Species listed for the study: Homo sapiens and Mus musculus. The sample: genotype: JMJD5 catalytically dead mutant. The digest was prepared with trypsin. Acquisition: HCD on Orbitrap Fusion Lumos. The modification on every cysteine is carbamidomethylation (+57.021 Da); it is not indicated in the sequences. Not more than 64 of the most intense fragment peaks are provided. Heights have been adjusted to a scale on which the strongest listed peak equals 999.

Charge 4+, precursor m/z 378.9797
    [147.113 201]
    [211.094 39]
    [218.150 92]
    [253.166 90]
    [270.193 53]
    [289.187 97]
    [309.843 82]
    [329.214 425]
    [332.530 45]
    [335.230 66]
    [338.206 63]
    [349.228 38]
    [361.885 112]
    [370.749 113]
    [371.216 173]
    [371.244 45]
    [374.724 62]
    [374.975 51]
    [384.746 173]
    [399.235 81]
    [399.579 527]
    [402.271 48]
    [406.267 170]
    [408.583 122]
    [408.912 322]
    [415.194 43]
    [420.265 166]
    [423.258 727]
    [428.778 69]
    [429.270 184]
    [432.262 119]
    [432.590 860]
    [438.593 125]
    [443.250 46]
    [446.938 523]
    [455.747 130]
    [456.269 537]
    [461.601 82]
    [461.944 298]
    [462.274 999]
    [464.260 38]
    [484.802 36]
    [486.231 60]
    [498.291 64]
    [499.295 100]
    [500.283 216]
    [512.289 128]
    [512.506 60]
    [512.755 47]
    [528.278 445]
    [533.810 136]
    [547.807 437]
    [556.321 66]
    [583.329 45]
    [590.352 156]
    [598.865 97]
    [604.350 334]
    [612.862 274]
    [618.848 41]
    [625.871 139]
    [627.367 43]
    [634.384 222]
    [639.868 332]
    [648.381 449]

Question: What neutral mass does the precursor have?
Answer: 1511.890 Da [(m/z − 1.00728) × 4].

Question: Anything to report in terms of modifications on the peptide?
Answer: No, none to report.

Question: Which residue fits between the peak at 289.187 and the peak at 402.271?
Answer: Measured gap 113.084 versus residue mass 113.084: a match to leucine or isoleucine (L/I).

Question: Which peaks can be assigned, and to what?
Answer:
- 147.113: y1 +K
- 218.150: y2 +A
- 289.187: y3 +A
- 402.271: y4 +L
- 329.214: y9+++
- 270.193: b2 +LR
- 399.235: b3 +E
- 528.278: b4 +E
- 464.260: b7++ +SRR
- 309.843: b7+++
- 556.321: b9++ +LA
- 371.216: b9+++
- 612.862: b10++ +L
- 408.912: b10+++
- 648.381: b11++ +A
- 432.590: b11+++
- 456.269: b12+++ +A
- 484.802: y9-NH3++
- 253.166: b2-NH3
- 455.747: b7-NH3++
- 512.289: b8-NH3++
- 547.807: b9-NH3++
- 604.350: b10-NH3++
- 639.868: b11-NH3++
- 371.244: a3
- 500.283: a4
- 374.724: p-NH3++++
- 415.194: internal-REE
- 374.975: p-NH3++++ 13C

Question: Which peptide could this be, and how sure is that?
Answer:
1. LREESRRLALAAK	confident, 99%

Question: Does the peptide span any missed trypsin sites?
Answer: After R2, R6 and R7; 3 in total.

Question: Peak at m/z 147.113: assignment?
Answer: What appears at m/z 147.113 is y1, namely the last residue (K), charge 1+.

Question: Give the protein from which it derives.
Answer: Ankyrin repeat domain-containing protein 17 (ANKRD17, O75179, Homo sapiens), residues 1468 to 1480 (shared; other genes: 1).

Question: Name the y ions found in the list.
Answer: y1, y2, y3, y4 and y9.